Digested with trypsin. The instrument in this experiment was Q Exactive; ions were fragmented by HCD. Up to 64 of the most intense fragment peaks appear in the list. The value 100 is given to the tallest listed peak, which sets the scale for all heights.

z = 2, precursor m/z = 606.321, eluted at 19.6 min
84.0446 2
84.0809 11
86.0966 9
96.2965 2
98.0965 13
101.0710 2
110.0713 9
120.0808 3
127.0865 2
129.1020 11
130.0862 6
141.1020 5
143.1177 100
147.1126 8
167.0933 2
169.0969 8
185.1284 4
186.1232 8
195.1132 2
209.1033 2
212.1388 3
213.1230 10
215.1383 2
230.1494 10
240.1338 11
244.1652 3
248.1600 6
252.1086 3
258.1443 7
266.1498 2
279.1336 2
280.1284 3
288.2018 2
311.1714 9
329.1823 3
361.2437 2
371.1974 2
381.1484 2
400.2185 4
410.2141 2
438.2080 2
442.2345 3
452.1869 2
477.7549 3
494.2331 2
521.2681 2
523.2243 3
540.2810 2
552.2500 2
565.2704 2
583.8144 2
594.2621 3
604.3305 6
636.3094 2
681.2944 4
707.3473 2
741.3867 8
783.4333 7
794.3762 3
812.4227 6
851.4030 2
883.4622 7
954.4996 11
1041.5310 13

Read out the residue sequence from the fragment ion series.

The neutral mass of the precursor (m/z 606.321, 2+) is 1210.627 Da.

Start at 19.018 (water plus a proton) and follow the y series from the C-terminus:
y1 147.1126: +128.0948 = K
y2 248.1600: +101.0474 = T
y3 361.2437: +113.0837 = L/I
y5 604.3305: +243.0868 = possibly D + Q, or E + N, or G + W (order not shown)
y6 741.3867: +137.0562 = H
y7 812.4227: +71.0360 = A
y8 883.4622: +71.0395 = A
y9 954.4996: +71.0374 = A
y10 1041.5310: +87.0314 = S
How far from the last y ion to MH+? 170.10 = L/I with the terminal +57.02

The b-ion series, read from the N-terminus, with a start of 1.007 (one proton):
b2 258.1443: +257.1370 = possibly E + K, or R + T (order not shown)
b3 329.1823: +71.0380 = A
b4 400.2185: +71.0362 = A
b(n) 851.4030: +451.1845 = a gap of unknown composition
How far from the last b ion to MH+ minus water? 342.22 = a gap of unknown composition

Putting the steps together: [Carbamidomethyl]-LSAAAH<gap 243.0868>LTK. This is not a full sequence. L is written for L/I.

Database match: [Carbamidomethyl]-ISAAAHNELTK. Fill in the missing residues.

Gap 243.0868 -> NE (243.086)
Whole peptide: calculated 1210.631 Da, measured 1210.627.

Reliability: 0.85
Annotation:
- 143.12: a1
- 1041.53: y10
- 954.50: y9
- 84.08: Imm-K-17
- 129.10: y1-18
- 240.13: b2-18
- 230.15: a2
- 311.17: b3-18
- 110.07: Imm-H
- 86.10: Imm-L/I
- 741.39: y6
- 147.11: y1
- 258.14: b2
- 883.46: y8
- 812.42: y7
- 248.16: y2
- 130.09: y1-17
- 604.33: y5
- 400.22: b4
- 477.75: y9^2
- 329.18: b3
- 442.23: y8^2
- 252.11: internal HN
- 215.14: internal LT
- 521.27: y10^2
- 851.40: b8
- 381.15: internal HNE
- 209.10: internal AH
- 494.23: internal HNEL
- 371.20: y6^2
- 452.19: internal AHNE
- 361.24: y3
- 84.04: Imm-E-18